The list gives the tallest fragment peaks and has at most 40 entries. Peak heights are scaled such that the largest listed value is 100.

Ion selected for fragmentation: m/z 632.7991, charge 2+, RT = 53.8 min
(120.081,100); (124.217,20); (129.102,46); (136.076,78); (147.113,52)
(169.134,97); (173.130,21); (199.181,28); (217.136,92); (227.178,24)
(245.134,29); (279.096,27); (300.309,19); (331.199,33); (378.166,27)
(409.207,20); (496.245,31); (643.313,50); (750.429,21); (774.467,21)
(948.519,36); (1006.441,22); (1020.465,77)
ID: LMDYVFSFDK
How sure: 0.99
Other candidates: none
Mods: none
Mass error: -0.7 ppm
Matched intensity: 65%
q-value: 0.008
Measured neutral mass: 1263.584 Da
Order not fixed by the main ion series: L1-M2, D3-V5, F8-D9
Labelled peaks:
(120.081,100) = imm F; (124.217,20) = ?; (129.102,46) = y1-18; (136.076,78) = imm Y; (147.113,52) = y1
(169.134,97) = ?; (173.130,21) = ?; (199.181,28) = ?; (217.136,92) = a2; (227.178,24) = ?
(245.134,29) = b2; (279.096,27) = internal DY; (300.309,19) = ?; (331.199,33) = ?; (378.166,27) = internal DYV
(409.207,20) = y3; (496.245,31) = y4; (643.313,50) = y5; (750.429,21) = ?; (774.467,21) = ?
(948.519,36) = ?; (1006.441,22) = ?; (1020.465,77) = y8

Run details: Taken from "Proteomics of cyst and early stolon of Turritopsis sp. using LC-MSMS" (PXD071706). Experimental condition: organism: Turritopsis sp; material: cyst; treatment: mechanical injury. Digestion was done with trypsin. The peptide ions were fragmented by HCD; the mass spectrometer was LTQ Orbitrap.